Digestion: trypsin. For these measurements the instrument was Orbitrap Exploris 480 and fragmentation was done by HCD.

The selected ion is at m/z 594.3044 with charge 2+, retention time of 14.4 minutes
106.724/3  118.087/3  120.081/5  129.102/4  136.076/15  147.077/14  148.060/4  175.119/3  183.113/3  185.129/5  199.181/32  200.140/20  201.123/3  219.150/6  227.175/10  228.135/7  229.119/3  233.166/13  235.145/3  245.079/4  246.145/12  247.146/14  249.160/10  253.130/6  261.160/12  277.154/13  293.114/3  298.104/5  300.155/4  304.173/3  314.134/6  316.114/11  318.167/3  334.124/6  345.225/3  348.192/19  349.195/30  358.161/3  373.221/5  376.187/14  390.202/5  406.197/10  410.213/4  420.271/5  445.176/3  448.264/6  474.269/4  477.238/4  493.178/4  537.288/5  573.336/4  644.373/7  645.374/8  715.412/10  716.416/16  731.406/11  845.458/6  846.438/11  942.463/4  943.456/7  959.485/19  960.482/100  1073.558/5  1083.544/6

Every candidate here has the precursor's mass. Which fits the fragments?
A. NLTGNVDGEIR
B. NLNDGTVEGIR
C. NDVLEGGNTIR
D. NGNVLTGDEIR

Candidate B, NLNDGTVEGIR. Totals of matched b and y ions: 6 for A, 10 for B, 3 for C and 3 for D.

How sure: 99%
Interpreted peaks: y1 175.119, a2 200.140, b2 228.135, int EGI 300.155, y3 345.225, y4 474.269, y10²⁺ 537.288, y5 573.336, y7 731.406, y8 846.438, y9-H2O 942.463, y9-NH3 943.456, y9 960.482, y10 1073.558